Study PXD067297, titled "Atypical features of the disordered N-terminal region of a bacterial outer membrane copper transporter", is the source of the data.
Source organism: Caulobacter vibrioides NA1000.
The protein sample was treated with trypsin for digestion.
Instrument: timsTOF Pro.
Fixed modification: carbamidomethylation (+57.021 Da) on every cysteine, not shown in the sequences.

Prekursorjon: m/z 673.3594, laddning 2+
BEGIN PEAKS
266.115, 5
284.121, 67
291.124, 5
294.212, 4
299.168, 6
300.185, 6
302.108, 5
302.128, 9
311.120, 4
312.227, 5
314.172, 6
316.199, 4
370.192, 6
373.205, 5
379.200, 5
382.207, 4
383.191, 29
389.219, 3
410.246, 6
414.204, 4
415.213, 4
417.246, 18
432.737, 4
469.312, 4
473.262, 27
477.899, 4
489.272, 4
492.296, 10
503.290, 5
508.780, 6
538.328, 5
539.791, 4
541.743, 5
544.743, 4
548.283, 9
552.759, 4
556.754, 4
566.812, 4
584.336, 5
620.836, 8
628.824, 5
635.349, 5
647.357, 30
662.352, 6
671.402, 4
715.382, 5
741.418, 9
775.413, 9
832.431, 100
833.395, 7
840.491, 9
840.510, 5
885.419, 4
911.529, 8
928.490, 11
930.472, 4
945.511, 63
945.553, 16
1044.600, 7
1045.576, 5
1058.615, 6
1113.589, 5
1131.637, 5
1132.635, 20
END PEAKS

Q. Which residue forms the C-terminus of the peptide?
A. Arginine (R).

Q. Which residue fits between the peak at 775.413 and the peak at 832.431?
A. The gap amounts to 57.018; the matching residue is glycine (G) at residue mass 57.021.

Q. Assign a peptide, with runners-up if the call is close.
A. DVSVLGQVMQ(+0.98)LR
P(correct): 0.98
Other possibilities: -

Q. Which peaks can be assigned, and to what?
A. y(3) (417.246), y(4) (548.283), y(5) (647.357), y(6) (775.413), y(7) (832.431), y(8) (945.511), y(8)²⁺ (473.262), y(9) (1044.600), y(10) (1131.637), y(8)-NH3 (928.490), y(10)-H2O (1113.589), b(3)-H2O (284.121), b(4)-H2O (383.191)

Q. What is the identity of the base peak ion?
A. That peak, m/z 832.431, is y(7): the last 7 residues (GQVMQLR), charge 1+.

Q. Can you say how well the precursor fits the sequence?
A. Compared with the calculated m/z (673.3608), the error amounts to -2.1 ppm.